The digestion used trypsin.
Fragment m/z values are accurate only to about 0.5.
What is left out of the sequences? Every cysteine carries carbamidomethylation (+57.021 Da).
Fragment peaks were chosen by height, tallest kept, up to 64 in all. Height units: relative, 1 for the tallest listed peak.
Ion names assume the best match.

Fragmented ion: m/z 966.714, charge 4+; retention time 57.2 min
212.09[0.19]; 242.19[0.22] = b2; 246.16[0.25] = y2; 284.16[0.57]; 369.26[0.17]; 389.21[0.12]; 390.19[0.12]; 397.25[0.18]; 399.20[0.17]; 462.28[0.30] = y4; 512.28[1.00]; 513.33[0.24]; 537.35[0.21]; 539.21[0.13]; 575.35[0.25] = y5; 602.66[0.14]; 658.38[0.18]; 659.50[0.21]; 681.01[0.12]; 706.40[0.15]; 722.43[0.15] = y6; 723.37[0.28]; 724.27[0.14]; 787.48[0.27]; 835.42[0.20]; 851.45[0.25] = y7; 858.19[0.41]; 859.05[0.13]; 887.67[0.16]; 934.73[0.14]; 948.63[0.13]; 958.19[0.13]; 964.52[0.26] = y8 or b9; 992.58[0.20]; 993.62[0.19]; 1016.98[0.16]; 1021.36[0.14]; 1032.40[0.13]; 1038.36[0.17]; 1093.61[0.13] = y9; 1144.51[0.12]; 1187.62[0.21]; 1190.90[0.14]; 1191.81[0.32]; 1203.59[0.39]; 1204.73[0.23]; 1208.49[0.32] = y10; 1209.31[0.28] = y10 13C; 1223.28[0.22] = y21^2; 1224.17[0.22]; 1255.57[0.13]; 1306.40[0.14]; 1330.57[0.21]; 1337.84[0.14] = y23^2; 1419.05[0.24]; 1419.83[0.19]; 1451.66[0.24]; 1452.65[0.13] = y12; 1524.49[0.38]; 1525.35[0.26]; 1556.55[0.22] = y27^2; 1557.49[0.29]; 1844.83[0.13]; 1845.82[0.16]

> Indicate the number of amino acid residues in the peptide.
Number of residues: 34.

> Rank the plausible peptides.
{"LKPGEIDPNPETKPARPDPIDMDEDELEM(ox)LSEAR": 0.85, "LKPGEIDPNPETKPARPDPIDM(ox)DEDELEMLSEAR": 0.15}
The fragments leave the site open.

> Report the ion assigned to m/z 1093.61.
The peak at m/z 1093.61 is the ion y9, which here means the last 9 residues (ELEMLSEAR), charge 1+.

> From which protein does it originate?
Cell division cycle 5-like protein (Cdc5l, Q6A068), residues 123 to 156 (shared; other genes: 5).

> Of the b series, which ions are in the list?
b2.

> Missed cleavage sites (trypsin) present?
Missed sites: 0.